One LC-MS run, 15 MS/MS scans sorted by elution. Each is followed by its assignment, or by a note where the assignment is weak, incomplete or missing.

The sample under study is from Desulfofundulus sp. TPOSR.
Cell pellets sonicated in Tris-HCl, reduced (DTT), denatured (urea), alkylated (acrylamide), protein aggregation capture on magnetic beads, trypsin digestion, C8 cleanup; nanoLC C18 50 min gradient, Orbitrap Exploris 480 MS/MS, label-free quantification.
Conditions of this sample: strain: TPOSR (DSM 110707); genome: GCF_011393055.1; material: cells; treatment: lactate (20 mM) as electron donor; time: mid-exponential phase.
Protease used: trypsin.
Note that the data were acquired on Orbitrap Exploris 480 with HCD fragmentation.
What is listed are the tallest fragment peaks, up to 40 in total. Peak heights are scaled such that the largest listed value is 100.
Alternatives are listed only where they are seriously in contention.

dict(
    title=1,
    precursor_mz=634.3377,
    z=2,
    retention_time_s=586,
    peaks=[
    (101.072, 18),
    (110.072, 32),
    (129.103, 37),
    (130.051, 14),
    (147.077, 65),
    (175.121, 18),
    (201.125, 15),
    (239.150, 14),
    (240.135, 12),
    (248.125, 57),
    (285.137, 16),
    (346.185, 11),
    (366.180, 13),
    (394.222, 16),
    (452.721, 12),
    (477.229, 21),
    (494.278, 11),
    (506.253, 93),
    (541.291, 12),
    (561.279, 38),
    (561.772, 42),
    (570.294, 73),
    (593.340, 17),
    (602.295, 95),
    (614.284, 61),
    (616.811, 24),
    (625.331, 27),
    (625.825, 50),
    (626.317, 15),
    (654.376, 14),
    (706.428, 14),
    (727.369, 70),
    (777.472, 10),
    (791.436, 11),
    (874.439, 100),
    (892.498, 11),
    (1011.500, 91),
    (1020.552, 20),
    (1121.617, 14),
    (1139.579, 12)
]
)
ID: EVHKVLADQTQ
Confidence: 0.95
Next best: nothing close
Bonds covered: 8 of 10; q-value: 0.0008; Order not fixed by the main ion series: E1-H3
Peaks accounted for: 101.072: immonium Q, 110.072: immonium H, 130.051: y1-NH3, 147.077: y1, 201.125: a2, 248.125: y2, 366.180: b3, 494.278: b4, 593.340: b5, 625.331: prec-H2O(2+), 625.825: prec-NH3(2+), 706.428: b6, 777.472: b7, 892.498: b8, 1020.552: b9, 1121.617: b10

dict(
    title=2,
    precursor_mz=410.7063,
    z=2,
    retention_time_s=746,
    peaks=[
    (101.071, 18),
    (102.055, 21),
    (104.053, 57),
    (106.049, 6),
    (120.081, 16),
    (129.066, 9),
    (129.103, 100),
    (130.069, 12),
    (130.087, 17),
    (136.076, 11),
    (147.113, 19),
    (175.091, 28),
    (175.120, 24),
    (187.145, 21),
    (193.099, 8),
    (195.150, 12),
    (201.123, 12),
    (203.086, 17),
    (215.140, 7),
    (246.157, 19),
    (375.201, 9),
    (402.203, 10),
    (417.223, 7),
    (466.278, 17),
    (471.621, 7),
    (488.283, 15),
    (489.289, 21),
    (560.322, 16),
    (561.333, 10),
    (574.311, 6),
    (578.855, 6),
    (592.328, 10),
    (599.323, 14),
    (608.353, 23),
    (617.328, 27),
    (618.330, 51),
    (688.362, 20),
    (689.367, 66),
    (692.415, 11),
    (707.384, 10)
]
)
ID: MAEIEAR picked at isotope +1
Confidence: 0.90
Next best: nothing close
Bonds covered: 6 of 6; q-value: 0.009; Order not fixed by the main ion series: none
Peaks accounted for: 102.055: immonium E, 104.053: immonium M, 175.091: a2, 175.120: y1, 203.086: b2, 246.157: y2, 375.201: y3, 488.283: y4, 599.323: y5-H2O, 617.328: y5, 618.330: y5 isotope, 688.362: y6, 689.367: y6 isotope

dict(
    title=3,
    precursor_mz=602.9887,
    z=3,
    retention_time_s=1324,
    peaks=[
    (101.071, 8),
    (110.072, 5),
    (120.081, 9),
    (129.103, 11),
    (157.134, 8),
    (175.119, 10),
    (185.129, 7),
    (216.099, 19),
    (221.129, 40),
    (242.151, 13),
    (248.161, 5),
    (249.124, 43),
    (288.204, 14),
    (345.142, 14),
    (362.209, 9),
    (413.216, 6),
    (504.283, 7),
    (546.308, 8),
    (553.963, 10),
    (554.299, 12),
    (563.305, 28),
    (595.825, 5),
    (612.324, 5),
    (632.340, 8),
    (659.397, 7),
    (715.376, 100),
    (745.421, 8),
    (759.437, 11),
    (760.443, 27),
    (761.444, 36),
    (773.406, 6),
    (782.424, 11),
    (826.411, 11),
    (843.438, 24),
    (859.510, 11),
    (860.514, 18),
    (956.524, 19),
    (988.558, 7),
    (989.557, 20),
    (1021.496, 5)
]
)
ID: FPQMIGHTLAVHDGRK
Confidence: 0.30
Next best: FPQMIGHTIAVHDGRK 0.30; something else 0.40
Peaks accounted for for the leading candidate: 101.071: immonium Q, 110.072: immonium H, 120.081: immonium F, 129.103: y1-H2O, 553.963: y15(3+), 554.299: y15(3+) isotope, 595.825: y11(2+), 612.324: y5, 773.406: y14-NH3(2+), 782.424: y7

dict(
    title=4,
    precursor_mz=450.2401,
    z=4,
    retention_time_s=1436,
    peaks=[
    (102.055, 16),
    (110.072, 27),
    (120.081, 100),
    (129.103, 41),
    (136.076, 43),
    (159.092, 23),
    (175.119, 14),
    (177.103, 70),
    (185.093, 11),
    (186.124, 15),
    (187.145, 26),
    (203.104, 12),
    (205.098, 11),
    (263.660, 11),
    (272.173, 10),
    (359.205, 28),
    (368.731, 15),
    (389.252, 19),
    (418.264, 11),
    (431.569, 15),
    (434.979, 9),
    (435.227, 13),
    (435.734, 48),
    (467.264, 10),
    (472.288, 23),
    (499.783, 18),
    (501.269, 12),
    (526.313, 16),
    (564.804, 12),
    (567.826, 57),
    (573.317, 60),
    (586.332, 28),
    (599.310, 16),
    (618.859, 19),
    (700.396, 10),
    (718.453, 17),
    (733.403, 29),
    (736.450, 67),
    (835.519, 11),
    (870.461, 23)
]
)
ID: T(-h2o)EWYSEGKVPLHTLR
Confidence: 0.45
Next best: TE(-h2o)WYSEGKVPLHTLR 0.45; something else 0.10
Peaks accounted for for the leading candidate: 102.055: immonium E, 110.072: immonium H, 136.076: immonium Y, 159.092: immonium W, 175.119: y1, 185.093: a2, 186.124: y3-H2O(2+), 263.660: y4(2+), 368.731: y6(2+), 389.252: y3, 418.264: y7(2+), 467.264: y12(3+), 526.313: y4, 618.859: y11(2+), 700.396: y12(2+), 736.450: y6, 835.519: y7

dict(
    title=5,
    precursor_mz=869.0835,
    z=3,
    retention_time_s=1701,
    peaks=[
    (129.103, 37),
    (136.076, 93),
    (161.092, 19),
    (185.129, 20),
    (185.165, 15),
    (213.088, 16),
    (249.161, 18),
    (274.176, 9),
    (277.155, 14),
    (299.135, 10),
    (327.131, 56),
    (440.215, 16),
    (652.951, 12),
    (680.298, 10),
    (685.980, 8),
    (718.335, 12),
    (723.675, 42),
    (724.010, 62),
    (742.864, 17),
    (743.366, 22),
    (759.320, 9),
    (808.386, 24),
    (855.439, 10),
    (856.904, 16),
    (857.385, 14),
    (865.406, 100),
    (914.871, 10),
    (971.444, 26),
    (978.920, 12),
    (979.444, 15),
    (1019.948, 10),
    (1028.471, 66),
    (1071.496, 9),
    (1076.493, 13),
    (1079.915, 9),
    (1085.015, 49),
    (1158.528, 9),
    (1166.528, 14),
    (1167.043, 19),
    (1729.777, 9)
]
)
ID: VIKSAAANAEHNYDMNPDNLYIAA
Confidence: 0.90
Next best: nothing close
Bonds covered: 8 of 23; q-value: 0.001; Order not fixed by the main ion series: V1-D14, P17-D18
Peaks accounted for: 136.076: immonium Y, 161.092: y2, 185.129: int IA, 185.165: a2, 213.088: int PD, 249.161: int LY-CO, 274.176: y3, 277.155: int LY, 327.131: int NPD, 440.215: int PDNL, 742.864: b14(2+), 743.366: b14(2+) isotope, 808.386: b15(2+), 856.904: b16-NH3(2+), 865.406: b16(2+), 971.444: b18(2+), 1019.948: b19-NH3(2+), 1028.471: b19(2+), 1076.493: b20-NH3(2+), 1085.015: b20(2+), 1166.528: b21(2+), 1729.777: b16

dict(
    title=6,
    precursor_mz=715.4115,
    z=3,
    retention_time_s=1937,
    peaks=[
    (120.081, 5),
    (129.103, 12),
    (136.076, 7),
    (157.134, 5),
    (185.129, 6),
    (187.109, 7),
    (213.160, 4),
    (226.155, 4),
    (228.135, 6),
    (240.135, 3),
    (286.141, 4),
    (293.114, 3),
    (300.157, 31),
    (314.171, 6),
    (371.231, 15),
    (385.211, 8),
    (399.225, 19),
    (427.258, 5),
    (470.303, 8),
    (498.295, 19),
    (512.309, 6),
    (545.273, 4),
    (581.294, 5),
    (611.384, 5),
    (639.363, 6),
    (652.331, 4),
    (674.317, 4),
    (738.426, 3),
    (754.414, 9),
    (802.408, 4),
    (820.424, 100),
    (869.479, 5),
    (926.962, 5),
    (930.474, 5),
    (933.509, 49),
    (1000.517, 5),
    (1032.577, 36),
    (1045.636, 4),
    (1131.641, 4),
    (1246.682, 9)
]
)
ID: unknown

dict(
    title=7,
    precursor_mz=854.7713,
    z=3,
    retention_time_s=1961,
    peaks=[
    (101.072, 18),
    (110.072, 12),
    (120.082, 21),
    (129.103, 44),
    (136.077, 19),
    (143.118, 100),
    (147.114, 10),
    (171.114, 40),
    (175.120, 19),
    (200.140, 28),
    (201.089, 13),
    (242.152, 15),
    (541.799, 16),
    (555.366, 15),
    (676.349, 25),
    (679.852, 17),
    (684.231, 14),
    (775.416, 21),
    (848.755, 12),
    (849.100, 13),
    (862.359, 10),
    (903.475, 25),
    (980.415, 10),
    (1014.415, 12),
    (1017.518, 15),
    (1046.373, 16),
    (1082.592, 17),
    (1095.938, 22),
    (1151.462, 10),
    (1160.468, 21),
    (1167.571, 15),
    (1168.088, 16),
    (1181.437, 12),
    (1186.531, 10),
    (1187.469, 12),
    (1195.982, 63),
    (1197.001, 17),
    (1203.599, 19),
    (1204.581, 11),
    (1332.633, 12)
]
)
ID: NLKDGRVEAVFEGENGAVEQMLR picked at isotope +1
Confidence: 0.90
Next best: nothing close
Bonds covered: 9 of 22; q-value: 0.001; Order not fixed by the main ion series: N1-L2, K3-V10, G13-E14, G16-A17, E19-L22
Peaks accounted for: 101.072: immonium Q, 120.082: immonium F, 175.120: y1, 200.140: a2, 541.799: b10(2+), 676.349: y5, 679.852: b12(2+), 775.416: y6, 848.755: prec-NH3(3+), 903.475: y8, 1017.518: y9, 1082.592: b10, 1167.571: y21(2+), 1186.531: y11-NH3, 1203.599: y11, 1332.633: y12

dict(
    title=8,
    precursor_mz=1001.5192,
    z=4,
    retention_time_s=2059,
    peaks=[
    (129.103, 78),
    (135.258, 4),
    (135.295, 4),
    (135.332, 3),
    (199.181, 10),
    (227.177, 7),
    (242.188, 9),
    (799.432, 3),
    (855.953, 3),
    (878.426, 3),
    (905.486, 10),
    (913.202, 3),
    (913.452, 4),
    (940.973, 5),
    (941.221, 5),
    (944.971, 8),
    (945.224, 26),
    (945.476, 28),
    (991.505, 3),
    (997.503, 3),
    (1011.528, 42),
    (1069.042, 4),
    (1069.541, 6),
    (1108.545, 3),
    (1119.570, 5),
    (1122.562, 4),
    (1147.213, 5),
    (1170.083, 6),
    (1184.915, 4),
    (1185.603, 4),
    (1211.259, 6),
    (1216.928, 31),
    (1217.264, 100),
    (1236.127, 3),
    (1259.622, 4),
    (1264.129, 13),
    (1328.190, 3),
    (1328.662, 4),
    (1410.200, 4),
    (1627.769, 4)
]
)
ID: unknown

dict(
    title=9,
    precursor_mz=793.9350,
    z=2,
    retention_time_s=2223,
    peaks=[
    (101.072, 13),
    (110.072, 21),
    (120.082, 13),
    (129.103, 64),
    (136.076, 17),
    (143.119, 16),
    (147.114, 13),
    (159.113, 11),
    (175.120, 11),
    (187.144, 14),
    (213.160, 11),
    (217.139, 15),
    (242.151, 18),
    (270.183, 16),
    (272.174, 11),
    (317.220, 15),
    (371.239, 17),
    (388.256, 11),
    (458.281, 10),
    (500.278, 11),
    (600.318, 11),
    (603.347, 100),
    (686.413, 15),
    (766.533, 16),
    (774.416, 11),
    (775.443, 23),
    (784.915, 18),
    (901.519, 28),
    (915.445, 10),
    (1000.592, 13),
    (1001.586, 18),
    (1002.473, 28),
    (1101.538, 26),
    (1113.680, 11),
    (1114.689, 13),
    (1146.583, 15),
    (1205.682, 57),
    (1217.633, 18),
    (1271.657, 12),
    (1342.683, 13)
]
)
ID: KAGLANMAEEALAGLK
Confidence: 0.90
Next best: nothing close
Bonds covered: 6 of 15; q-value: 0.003; Order not fixed by the main ion series: K1-L4, N6-M7, A8-L12, G14-L15
Peaks accounted for: 129.103: y1-H2O, 147.114: y1, 317.220: y3, 388.256: y4, 600.318: b12(2+), 784.915: prec-H2O(2+), 901.519: y9, 1146.583: y11, 1217.633: y12

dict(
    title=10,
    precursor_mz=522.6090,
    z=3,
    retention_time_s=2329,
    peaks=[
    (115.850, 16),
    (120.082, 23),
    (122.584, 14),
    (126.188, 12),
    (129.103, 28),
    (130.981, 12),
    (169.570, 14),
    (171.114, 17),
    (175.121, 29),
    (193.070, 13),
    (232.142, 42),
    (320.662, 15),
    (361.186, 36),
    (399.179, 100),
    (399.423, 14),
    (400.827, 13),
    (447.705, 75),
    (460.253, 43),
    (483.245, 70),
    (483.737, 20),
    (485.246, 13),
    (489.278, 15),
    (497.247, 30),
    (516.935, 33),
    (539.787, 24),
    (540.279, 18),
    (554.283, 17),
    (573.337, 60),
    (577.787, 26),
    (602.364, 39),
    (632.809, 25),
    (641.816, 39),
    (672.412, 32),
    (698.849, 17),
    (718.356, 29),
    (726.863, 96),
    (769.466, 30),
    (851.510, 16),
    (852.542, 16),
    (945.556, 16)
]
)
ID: LGIQAFEPVLVEGR, carrying a potassium ion in place of a proton (+37.956 Da) at an undetermined site
Confidence: 0.90
Next best: nothing close
Peaks accounted for: 120.082: immonium F, 171.114: b2, 175.121: y1, 232.142: y2, 361.186: y3, 460.253: y4, 516.935: prec-NH3(3+), 573.337: y5, 577.787: y10(2+), 632.809: y11-H2O(2+), 641.816: y11(2+), 672.412: y6, 718.356: y13-NH3(2+), 726.863: y13(2+), 769.466: y7

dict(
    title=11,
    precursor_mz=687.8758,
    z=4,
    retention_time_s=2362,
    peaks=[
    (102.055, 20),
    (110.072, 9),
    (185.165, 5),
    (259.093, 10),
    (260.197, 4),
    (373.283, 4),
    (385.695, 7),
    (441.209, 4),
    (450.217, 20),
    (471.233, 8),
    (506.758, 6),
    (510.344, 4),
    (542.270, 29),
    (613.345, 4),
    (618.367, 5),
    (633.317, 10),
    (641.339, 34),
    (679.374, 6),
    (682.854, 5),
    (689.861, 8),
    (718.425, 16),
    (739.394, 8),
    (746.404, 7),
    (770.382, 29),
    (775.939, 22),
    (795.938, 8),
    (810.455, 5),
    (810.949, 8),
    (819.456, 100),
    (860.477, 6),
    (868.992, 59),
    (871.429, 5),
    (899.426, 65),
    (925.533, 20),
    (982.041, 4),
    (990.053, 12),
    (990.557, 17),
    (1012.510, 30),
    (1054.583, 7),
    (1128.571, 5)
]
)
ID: ARQDAVEELVNDS(-h2o)LARQELQQLLK
Confidence: 0.15
Next best: ARQDAVEELVND(-h2o)SLARQELQQLLK 0.15; ARQDAVEELVNDSLARQE(-h2o)LQQLLK 0.10; something else 0.60
Peaks accounted for for the leading candidate: 102.055: immonium E, 259.093: int EE, 260.197: y2, 373.283: y3, 385.695: b7(2+), 441.209: b8-H2O(2+), 450.217: b8(2+), 471.233: b4, 506.758: b9(2+), 542.270: b5, 613.345: a6, 641.339: b6, 770.382: b7, 810.455: y14-H2O(2+), 810.949: y14-NH3(2+), 819.456: y14(2+), 860.477: y15-NH3(2+), 868.992: y15(2+), 871.429: a8, 899.426: b8, 925.533: y16(2+), 990.053: y17(2+), 990.557: y17(2+) isotope, 1012.510: b9, 1054.583: y18(2+)

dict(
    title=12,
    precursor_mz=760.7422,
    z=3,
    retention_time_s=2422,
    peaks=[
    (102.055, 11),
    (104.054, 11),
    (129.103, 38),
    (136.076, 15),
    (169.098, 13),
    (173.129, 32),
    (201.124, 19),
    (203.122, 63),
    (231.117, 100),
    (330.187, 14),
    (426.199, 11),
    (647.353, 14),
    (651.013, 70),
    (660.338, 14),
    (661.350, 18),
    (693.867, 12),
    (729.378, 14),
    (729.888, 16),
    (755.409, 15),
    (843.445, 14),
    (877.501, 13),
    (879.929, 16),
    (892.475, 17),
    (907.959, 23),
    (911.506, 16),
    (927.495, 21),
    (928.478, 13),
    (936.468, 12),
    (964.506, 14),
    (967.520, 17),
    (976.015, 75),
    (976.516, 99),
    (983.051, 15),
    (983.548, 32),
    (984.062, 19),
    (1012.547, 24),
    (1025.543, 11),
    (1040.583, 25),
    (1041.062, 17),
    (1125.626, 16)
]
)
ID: MVVPAEQTDALLTHLSQLGEK
Confidence: 0.90
Next best: nothing close
Bonds covered: 7 of 20; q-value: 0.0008; Order not fixed by the main ion series: M1-V2, A5-L11, H14-L15, S16-K21
Peaks accounted for: 102.055: immonium E, 104.054: immonium M, 129.103: y1-H2O, 203.122: a2, 231.117: b2, 330.187: b3, 426.199: int PAEQ, 651.013: y18(3+), 661.350: y6, 911.506: y8, 927.495: y17(2+), 976.015: y18(2+), 976.516: y18(2+) isotope, 1012.547: y9, 1025.543: y19(2+), 1125.626: y10

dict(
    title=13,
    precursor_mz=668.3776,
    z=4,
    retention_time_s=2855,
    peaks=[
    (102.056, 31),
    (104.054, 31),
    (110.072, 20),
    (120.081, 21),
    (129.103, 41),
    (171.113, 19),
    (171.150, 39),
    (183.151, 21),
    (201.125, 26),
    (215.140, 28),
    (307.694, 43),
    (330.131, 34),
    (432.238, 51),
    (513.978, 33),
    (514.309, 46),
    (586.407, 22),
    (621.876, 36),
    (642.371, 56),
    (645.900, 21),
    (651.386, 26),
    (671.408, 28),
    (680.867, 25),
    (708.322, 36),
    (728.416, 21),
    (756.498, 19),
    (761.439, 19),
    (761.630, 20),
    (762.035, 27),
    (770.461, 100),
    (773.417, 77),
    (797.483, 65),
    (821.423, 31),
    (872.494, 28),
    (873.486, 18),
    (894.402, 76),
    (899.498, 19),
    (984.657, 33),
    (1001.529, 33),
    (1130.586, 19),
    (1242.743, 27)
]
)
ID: RFQPIMVEEPTVEETIAILKGLR picked at isotope +1
Confidence: 0.90
Next best: nothing close
Bonds covered: 10 of 22; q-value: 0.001; Order not fixed by the main ion series: R1-Q3, P4-I5, P10-T11, T15-I18, L19-R23
Peaks accounted for: 102.056: immonium E, 104.054: immonium M, 120.081: immonium F, 171.113: int GL, 201.125: int TV, 215.140: int TI, 432.238: b3, 513.978: y14(3+), 514.309: y14(3+) isotope, 586.407: y5, 621.876: y11(2+), 642.371: b5, 671.408: y12(2+), 770.461: y14(2+), 773.417: b6, 872.494: b7, 899.498: y16(2+), 984.657: y9, 1001.529: b8, 1130.586: b9, 1242.743: y11

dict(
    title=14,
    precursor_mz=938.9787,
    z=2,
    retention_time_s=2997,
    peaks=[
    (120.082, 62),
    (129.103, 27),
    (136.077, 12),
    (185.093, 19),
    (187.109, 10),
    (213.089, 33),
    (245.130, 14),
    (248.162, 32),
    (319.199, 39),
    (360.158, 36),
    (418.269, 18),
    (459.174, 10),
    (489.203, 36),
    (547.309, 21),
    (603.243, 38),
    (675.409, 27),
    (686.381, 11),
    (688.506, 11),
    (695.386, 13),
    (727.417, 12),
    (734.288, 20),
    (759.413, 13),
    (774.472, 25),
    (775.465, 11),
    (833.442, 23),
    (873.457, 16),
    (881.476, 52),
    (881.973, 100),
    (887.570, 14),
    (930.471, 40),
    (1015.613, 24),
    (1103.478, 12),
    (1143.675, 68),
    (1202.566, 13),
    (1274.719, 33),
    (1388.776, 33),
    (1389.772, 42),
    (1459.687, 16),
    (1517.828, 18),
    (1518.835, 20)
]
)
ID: DPFENMGAQLVKEVATK
Confidence: 0.99
Next best: nothing close
Bonds covered: 14 of 16; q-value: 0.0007; Order not fixed by the main ion series: G7-A8, T16-K17
Peaks accounted for: 120.082: immonium F, 129.103: y1-H2O, 185.093: a2, 213.089: b2, 245.130: int PF, 248.162: y2, 319.199: y3, 360.158: b3, 418.269: y4, 489.203: b4, 547.309: y5, 603.243: b5, 675.409: y6, 686.381: y13-NH3(2+), 734.288: b6, 759.413: y14(2+), 774.472: y7, 881.476: y16(2+), 881.973: y16(2+) isotope, 887.570: y8, 930.471: prec-NH3(2+), 1015.613: y9, 1103.478: b10, 1143.675: y11, 1202.566: b11, 1274.719: y12, 1388.776: y13, 1389.772: y13 isotope, 1459.687: b13, 1517.828: y14, 1518.835: y14 isotope

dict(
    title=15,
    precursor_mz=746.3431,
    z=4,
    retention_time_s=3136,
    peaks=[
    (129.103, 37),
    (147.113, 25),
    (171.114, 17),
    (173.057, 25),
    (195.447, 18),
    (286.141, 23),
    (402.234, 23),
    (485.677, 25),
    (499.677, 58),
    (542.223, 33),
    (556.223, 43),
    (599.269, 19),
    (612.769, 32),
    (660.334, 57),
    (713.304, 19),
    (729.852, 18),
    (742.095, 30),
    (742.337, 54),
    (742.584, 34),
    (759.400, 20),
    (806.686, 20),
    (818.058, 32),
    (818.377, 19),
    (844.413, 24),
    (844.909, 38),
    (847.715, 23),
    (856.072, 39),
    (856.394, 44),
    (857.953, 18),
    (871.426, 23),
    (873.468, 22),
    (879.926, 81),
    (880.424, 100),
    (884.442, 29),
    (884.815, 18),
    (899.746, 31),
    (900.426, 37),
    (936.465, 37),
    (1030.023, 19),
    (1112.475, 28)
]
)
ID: GDLMDAVEEILAETNRENANVGNSPSAK, carrying a calcium ion in place of two protons (+37.947 Da) at an undetermined site
Confidence: 0.40
Next best: something else 0.60
Peaks accounted for: 129.103: y1-H2O, 147.113: y1, 173.057: b2, 286.141: b3, 402.234: y4, 660.334: y7, 742.095: prec-NH3(4+), 759.400: y8, 844.413: y16(2+), 844.909: y16(2+) isotope, 856.072: y24(3+), 871.426: y17-NH3(2+), 879.926: y17(2+), 880.424: y17(2+) isotope, 899.746: y25(3+), 936.465: y18(2+), 1112.475: b20(2+)